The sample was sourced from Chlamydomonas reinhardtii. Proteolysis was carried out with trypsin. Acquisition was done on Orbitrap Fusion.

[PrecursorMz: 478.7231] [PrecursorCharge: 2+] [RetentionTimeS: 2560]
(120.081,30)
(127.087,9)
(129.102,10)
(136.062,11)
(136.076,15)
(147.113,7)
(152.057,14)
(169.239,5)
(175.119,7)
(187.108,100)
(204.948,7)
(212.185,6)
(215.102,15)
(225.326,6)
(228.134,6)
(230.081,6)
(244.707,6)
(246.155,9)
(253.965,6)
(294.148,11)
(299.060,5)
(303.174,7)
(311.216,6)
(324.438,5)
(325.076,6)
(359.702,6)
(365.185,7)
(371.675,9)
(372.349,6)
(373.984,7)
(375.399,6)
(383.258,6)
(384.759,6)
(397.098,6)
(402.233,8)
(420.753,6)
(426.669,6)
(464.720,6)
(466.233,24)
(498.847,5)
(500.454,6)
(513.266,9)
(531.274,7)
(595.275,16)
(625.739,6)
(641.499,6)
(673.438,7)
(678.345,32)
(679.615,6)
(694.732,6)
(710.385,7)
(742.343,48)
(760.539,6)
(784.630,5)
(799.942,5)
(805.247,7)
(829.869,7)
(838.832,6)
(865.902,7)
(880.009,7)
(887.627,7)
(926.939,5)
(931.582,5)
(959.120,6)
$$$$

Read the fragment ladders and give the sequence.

The precursor m/z of 478.7231 at charge 2+ translates to a neutral mass of 955.432 Da.

y series, C-terminal end first, starting from the mass of water plus a proton (19.018):
y1 147.113: +128.095 = K
y2 294.148: +147.035 = M(+15.99)
y3 365.185: +71.037 = A
y4 466.233: +101.048 = T
y5 595.275: +129.042 = E
y6 742.343: +147.068 = F
What is left from the last y ion to MH+: 214.10 = maybe D + V; order not shown

Result: <gap 214.10>FETAM[Oxidation]K, incomplete where a mass is shown.

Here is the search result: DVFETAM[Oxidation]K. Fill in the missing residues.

214.10 = DV (calculated 214.095)
Calculated mass 955.432 Da; observed 955.432 Da.

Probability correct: 99%
Labelled peaks:
mz,ion
187.108,a(2)
742.343,y(6)
678.345,y(6)-CH4SO
120.081,imm(F)
466.233,y(4)
595.275,y(5)
215.102,b(2)
294.148,y(2)
129.102,y(1)-H2O
371.675,y(6)^2
402.233,y(4)-CH4SO
531.274,y(5)-CH4SO
365.185,y(3)
147.113,y(1)